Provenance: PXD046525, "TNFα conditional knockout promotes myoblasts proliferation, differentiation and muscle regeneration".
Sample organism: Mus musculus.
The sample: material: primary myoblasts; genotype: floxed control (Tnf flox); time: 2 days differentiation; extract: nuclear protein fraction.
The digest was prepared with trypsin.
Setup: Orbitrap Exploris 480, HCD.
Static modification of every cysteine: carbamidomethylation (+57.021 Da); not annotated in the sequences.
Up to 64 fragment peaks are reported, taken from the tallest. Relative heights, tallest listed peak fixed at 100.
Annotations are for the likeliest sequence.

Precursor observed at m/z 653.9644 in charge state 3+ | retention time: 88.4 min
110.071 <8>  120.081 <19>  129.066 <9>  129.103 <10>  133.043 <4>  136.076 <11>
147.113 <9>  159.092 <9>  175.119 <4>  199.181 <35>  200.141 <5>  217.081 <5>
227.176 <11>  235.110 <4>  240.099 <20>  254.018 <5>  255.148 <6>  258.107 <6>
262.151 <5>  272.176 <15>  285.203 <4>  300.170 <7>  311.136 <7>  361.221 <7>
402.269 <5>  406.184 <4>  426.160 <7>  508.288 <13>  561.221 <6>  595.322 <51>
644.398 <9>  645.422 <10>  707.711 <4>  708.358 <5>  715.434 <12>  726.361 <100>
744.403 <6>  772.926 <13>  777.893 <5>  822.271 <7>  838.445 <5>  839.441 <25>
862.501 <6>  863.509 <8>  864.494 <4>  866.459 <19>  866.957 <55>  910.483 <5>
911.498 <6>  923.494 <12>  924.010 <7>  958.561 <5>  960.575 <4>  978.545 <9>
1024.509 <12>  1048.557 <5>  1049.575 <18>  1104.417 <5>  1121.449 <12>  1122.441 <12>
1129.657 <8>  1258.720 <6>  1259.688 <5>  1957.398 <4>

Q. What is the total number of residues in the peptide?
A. Number of residues: 16.

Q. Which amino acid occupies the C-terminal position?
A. Arginine, R.

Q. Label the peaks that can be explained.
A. [(175.119, "y(1)"), (262.151, "y(2)"), (361.221, "y(3)"), (508.288, "y(4)"), (595.322, "y(5)"), (726.361, "y(6)"), (839.441, "y(7)"), (910.483, "y(8)"), (1024.509, "y(9)"), (300.170, "b(2)"), (1121.449, "b(9)"), (708.358, "y(6)-H2O"), (1104.417, "b(9)-NH3"), (272.176, "a(2)"), (120.081, "imm(F)"), (133.043, "imm(C(cam))"), (159.092, "imm(W)")]

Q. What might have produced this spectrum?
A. WLSEECMNAIMSFVSR
How sure: 99%
Another precursor seems to contribute: EQADFAIEALAK/2 at m/z 653.34, with y(1) 147.113, b(2) 258.107, y(4) 402.269, y(6) 644.398, y(7) 715.434, y(8) 862.501